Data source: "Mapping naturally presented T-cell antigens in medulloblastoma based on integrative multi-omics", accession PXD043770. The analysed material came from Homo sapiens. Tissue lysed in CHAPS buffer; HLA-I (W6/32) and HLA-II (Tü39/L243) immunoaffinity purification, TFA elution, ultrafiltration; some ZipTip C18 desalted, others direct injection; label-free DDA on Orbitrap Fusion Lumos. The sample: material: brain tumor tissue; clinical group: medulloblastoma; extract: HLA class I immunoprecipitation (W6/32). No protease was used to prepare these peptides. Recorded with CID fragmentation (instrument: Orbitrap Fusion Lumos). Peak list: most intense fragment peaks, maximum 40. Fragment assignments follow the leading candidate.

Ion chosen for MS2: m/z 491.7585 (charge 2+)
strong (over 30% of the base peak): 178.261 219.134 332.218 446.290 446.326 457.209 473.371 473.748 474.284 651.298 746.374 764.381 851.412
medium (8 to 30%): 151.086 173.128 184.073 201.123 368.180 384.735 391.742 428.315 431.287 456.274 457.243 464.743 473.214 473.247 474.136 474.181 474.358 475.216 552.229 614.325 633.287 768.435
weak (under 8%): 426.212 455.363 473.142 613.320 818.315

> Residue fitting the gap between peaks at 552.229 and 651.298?
Taking the difference yields 99.069, in agreement with valine (V), residue mass 99.068.

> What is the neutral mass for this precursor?
Take the m/z, subtract 1.00728, multiply what remains by 2, and you get 981.502 Da.

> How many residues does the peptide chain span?
Peptide length = 9 residues.

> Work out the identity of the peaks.
y2 +SL at 219.134; y3 +I at 332.218; y4 +V at 431.287; b5 at 552.229; b6 +V at 651.298; b7 +I at 764.381; b8 +S at 851.412; y2-H2O at 201.123; b6-H2O at 633.287; b7-H2O at 746.374

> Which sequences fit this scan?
{"ETFSSVISL": 0.95}